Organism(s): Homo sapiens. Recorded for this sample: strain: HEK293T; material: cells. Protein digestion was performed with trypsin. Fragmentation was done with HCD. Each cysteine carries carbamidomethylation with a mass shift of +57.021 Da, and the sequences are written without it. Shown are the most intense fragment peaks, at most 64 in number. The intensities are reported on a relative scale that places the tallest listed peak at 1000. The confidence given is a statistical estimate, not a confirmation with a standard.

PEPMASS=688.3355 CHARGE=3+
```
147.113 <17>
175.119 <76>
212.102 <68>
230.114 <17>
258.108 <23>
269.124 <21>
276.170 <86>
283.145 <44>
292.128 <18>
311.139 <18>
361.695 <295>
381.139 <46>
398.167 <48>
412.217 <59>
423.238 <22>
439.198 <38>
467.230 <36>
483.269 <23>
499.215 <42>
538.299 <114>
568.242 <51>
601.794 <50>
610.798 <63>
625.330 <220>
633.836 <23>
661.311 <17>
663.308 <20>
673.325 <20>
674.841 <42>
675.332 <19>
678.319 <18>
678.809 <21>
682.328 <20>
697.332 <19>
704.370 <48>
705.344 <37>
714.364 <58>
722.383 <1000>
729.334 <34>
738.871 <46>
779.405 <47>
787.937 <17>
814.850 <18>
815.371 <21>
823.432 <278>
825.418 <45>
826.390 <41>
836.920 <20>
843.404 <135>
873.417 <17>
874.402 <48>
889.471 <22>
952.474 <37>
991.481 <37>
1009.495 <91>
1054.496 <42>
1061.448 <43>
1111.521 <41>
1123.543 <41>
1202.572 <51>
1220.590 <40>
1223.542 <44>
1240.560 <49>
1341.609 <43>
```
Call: FKFYQEPNGETPSSLYR [99%]
Mods: none
Calculated mass: 2061.9796 Da
Precursor mass error: +2.5 ppm
Protein's organism: Homo sapiens
Order not fixed by the main ion series: F1-K2, Y4-Q5, S14-Y16
Peak identities: 175.12 y1; 212.10 int(PN); 230.11 int(QE-CO); 258.11 int(QE); 269.12 int(PNG); 276.17 b2; 283.15 int(FY-CO); 292.13 int(YQ); 311.14 int(FY); 361.70 y6^2; 398.17 int(EPNG); 412.22 y7^2; 423.24 b3; 439.20 int(FYQ); 499.22 int(PNGET); 538.30 y4; 568.24 int(FYQE); 601.79 y11-H2O^2; 610.80 y11^2; 625.33 y5; 682.33 prec-H2O^3; 697.33 b5-NH3; 704.37 y6-H2O; 714.36 b5; 722.38 y6; 823.43 y7; 843.40 b6; 952.47 y8; 991.48 y9-H2O; 1009.50 y9; 1054.50 b8; 1111.52 b9; 1123.54 y10; 1202.57 y11-H2O; 1220.59 y11; 1223.54 b10-NH3; 1240.56 b10; 1341.61 b11